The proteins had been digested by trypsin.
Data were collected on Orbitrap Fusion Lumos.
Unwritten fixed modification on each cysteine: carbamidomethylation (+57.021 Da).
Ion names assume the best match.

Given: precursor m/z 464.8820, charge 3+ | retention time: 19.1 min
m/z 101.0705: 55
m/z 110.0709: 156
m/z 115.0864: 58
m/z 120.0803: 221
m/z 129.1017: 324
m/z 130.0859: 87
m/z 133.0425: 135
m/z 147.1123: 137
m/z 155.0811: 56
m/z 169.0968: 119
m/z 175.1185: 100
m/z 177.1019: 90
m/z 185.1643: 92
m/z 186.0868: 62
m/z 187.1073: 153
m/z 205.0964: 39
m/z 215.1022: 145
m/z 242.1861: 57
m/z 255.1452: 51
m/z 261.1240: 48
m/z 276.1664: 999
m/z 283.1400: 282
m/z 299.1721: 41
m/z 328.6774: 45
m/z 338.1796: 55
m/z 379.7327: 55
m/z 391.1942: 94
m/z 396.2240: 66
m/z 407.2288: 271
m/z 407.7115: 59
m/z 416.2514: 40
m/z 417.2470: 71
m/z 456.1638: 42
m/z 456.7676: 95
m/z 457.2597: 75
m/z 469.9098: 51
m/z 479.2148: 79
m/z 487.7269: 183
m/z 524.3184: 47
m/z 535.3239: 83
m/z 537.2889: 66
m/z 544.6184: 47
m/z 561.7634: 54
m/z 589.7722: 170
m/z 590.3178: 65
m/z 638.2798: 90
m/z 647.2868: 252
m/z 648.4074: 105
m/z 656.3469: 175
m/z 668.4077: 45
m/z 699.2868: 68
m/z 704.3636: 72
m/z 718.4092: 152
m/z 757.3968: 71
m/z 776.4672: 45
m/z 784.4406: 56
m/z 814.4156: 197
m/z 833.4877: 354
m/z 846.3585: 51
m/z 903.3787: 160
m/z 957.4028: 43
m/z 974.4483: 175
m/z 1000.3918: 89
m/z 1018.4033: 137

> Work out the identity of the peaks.
y(1) 175.12, y(2) 276.17, y(3) 391.19, y(5) 656.35, y(5) 2+ 328.68, y(6) 757.40, y(7) 814.42, y(7) 2+ 407.71, y(8) 974.45, y(8) 2+ 487.73, y(10) 2+ 589.77, y(11) 2+ 647.29, b(2) 215.10, y(8)-NH3 2+ 479.21, y(11)-H2O 2+ 638.28, a(2) 187.11, int. GF-CO 177.10, int. GF 205.10, int. CGTH 456.16, immonium H 110.07, immonium F 120.08, immonium C(cam) 133.04

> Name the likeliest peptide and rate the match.
* VDGFCGTHKDTR (99%)

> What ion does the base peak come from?
m/z 276.1664, ion y(2), the last 2 residues (TR), charge 1+.

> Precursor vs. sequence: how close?
A theoretical m/z of 464.8823 puts the error at -0.7 ppm.